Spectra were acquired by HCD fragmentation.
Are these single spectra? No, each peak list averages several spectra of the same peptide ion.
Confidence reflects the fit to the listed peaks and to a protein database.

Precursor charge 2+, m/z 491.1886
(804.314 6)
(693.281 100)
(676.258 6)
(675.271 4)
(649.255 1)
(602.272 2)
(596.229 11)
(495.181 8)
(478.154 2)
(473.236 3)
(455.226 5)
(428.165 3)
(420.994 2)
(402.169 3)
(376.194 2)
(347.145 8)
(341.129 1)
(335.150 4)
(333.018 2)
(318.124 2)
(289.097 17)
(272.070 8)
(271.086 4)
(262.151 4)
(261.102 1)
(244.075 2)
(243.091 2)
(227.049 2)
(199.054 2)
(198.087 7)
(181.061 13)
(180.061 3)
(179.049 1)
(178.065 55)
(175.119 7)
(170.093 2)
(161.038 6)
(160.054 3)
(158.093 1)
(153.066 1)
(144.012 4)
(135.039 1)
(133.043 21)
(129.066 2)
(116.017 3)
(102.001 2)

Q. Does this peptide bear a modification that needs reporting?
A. Yes. Mods: carbamidomethylation on C1, carbamidomethylation on C5 and carbamidomethylation on C6.

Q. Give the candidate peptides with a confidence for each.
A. {"C[+57.0215]QPTC[+57.0215]C[+57.0215]R": "99%"}

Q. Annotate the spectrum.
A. 133.043 (a1), 158.093 (y1-NH3), 175.119 (y1), 261.102 (a2), 271.086 (b2-H2O), 272.070 (b2-NH3), 289.097 (b2), 318.124 (y2-NH3), 335.150 (y2), 347.145 (y5^2), 402.169 (y6-H2O^2), 478.154 (y3-NH3), 495.181 (y3), 596.229 (y4), 675.271 (y5-H2O), 676.258 (y5-NH3), 693.281 (y5), 804.314 (y6-NH3)